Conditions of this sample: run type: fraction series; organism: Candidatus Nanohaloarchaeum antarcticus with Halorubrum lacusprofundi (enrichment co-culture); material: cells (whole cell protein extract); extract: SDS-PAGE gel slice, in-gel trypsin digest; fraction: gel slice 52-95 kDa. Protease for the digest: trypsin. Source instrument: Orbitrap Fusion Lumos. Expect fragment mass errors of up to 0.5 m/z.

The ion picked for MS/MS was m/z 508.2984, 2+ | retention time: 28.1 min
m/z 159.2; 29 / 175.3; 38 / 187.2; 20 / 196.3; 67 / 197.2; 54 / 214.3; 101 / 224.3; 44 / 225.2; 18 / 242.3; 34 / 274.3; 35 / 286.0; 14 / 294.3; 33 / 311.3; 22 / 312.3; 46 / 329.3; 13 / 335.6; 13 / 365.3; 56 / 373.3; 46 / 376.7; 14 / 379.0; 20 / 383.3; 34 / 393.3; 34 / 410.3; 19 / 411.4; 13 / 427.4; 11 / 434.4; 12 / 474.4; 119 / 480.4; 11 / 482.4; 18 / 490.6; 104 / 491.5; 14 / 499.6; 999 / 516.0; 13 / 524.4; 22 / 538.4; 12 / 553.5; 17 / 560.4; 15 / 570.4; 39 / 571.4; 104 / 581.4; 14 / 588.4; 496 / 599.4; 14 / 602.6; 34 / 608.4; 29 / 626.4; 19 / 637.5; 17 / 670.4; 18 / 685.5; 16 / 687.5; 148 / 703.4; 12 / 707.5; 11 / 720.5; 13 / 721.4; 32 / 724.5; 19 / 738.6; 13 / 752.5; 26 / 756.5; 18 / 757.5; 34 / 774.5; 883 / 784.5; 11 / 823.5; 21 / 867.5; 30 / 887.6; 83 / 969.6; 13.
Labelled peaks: 175.3 y_1 | 274.3 y_2 | 373.3 y_3 | 474.4 y_4 | 588.4 y_5 | 687.5 y_6 | 774.5 y_7 | 887.6 y_8 | 242.3 b_2 | 570.4 y_5-H2O | 571.4 y_5-NH3 | 757.5 y_7-NH3 | 224.3 b_2-H2O | 311.3 b_3-H2O | 312.3 b_3-NH3 | 524.4 b_5-H2O | 823.5 b_8-H2O | 214.3 a_2 | 499.6 parent-H2O(2+)
First choice: QLSVNTVVR (prob. 99%)
Modified residues: none | Calculated monoisotopic mass: 1014.5822 Da | Precursor mass error: +0.1 ppm | Matched intensity: 76% | Bonds covered: 8 of 8 | Residues the ladder does not order: none